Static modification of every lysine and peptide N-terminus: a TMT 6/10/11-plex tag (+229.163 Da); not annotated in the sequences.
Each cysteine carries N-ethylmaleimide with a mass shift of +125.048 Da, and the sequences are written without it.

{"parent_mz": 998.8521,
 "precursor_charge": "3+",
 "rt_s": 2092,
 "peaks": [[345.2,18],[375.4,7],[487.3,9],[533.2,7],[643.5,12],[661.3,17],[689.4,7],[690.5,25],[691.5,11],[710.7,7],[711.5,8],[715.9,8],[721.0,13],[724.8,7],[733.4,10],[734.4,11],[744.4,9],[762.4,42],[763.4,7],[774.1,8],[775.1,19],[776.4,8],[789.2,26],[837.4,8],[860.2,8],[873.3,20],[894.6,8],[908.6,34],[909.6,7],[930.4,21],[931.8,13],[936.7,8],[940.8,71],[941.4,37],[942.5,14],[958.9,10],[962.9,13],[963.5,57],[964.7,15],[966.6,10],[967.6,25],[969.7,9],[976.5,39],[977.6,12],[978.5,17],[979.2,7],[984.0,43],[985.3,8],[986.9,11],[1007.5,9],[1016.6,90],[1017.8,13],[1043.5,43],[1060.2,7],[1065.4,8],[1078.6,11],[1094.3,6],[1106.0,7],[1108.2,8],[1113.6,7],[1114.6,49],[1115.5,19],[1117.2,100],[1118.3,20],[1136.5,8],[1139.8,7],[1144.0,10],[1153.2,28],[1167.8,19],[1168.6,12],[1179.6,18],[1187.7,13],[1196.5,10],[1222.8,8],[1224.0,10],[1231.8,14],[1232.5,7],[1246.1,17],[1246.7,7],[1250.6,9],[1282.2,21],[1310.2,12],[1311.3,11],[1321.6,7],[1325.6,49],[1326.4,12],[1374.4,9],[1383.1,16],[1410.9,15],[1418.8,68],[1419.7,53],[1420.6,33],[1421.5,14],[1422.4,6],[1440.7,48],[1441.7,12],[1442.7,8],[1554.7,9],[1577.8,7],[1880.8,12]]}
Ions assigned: no ion series assigned
Peptide call: no reliable match
Neutral mass: 2993.534 Da

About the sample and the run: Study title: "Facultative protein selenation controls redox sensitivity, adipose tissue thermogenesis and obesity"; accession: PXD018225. The sample was obtained from Mus musculus. Proteins were cut into peptides with trypsin. Which instrument and fragmentation? LTQ Orbitrap Velos and CID. The fragment scans are low resolution (about ±0.5 m/z).